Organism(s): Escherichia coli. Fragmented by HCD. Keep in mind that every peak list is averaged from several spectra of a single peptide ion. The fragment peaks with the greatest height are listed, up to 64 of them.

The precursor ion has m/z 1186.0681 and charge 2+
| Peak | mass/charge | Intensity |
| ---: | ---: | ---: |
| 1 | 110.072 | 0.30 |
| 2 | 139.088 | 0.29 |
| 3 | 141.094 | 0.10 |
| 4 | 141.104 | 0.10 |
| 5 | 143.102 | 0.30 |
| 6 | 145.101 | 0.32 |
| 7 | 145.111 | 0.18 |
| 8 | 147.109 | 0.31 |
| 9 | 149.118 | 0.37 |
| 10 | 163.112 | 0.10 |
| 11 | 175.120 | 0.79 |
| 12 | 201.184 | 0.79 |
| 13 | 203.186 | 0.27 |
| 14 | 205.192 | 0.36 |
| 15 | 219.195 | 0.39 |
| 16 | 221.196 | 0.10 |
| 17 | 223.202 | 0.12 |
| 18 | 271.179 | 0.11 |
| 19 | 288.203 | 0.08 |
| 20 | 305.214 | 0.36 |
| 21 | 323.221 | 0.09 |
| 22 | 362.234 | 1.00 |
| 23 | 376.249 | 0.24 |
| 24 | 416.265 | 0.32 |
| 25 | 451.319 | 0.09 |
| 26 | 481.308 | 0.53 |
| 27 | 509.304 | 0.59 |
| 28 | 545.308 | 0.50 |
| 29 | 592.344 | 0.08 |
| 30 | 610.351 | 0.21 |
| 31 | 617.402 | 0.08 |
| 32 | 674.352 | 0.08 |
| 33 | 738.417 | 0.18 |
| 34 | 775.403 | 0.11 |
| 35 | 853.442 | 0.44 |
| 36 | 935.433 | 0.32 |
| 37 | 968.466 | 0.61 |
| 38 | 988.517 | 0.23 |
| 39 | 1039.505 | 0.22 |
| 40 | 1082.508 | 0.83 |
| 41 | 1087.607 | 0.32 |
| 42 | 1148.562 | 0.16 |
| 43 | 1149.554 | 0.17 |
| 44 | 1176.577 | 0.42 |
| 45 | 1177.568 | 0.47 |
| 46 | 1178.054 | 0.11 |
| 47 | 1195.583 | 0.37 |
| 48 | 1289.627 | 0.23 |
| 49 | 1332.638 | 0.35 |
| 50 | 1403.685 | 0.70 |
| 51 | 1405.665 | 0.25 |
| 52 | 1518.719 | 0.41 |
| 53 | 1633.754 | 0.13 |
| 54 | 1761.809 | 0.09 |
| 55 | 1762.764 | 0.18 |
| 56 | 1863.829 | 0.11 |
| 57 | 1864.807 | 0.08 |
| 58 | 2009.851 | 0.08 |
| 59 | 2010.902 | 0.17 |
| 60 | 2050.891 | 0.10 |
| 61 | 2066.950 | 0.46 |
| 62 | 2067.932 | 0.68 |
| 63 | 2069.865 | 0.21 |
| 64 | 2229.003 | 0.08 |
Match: [+304.2054]-GFTQDDAHIFC[+57.0215]TEEQIR (firm, 99%)
Elemental formula: C95[13C]7H155N28[15N]O34S
Calculated mass: 2370.1217 Da
Share of listed intensity explained: 66%
Backbone bonds with an ion: 16 of 16
Protein: Threonine--tRNA ligase (thrS, P0A8M3)
Peak annotations: b1 at 362.234, y8 at 1082.508, y1 at 175.120, y11 at 1403.685, b15-NH3 M+1 at 2067.932, b6 at 968.466, b2 at 509.304, a2 at 481.308, y4 at 545.308, p-NH3(2+) at 1177.568, b15-NH3 at 2066.950, b5 at 853.442, b8 at 1176.577, y12 at 1518.719, y9 at 1195.583, intact tag at 305.214, y10 at 1332.638, y7 at 935.433, y3 at 416.265, imm H at 110.072, b9 at 1289.627, b7 at 1039.505, b3 at 610.351, b4 at 738.417, a8 M+1 at 1149.554, a8 at 1148.562, y13 at 1633.754, y6 at 775.403, p-NH3(2+) M+1 at 1178.054, y2-NH3 at 271.179, y14 at 1761.809, y2 at 288.203, b3-H2O at 592.344, y5 at 674.352